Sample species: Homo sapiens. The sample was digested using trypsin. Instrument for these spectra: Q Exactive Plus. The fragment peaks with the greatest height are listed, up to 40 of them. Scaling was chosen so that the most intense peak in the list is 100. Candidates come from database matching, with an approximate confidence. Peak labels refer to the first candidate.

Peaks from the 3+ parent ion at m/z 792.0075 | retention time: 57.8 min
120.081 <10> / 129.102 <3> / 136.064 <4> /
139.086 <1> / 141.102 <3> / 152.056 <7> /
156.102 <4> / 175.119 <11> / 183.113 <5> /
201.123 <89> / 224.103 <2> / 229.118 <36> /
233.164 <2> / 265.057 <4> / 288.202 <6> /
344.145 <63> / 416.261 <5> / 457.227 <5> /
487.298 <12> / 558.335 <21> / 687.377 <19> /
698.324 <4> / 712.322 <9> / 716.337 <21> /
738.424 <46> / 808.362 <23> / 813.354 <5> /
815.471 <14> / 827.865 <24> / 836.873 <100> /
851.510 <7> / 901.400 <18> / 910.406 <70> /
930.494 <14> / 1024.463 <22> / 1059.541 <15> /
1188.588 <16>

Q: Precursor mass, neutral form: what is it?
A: The value is 2373.001 Da, the product of (m/z − 1.00728) and 3.

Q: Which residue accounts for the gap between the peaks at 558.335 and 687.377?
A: Peak-to-peak difference 129.042; matches glutamate (E), residue mass 129.043.

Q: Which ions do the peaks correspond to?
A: 836.87 (y15-H3PO4²⁺); 201.12 (a2); 910.41 (y16-H3PO4²⁺); 344.15 (b3); 229.12 (b2); 808.36 (y14-H3PO4²⁺); 1024.46 (y18-H3PO4²⁺); 716.34 (y12²⁺); 558.34 (y5); 687.38 (y6); 1188.59 (y10); 1059.54 (y9); 815.47 (y7); 930.49 (y8); 487.30 (y4); 175.12 (y1); 120.08 (Imm-F); 288.20 (y2); 416.26 (y3); 457.23 (b4)

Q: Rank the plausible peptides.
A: DIDLFGS(ph)DNEEEDKEAAQLR
Confidence: 99%

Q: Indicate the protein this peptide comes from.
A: Elongation factor 1-delta (EEF1D, P29692), residues 156 to 175.

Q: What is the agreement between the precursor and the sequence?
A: Referenced to the computed m/z of 792.0076, the error is -0.1 ppm.

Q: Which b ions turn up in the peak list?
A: b2, b3 and b4.

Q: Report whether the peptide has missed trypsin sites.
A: Cleavage was missed after K14, for a total of 1.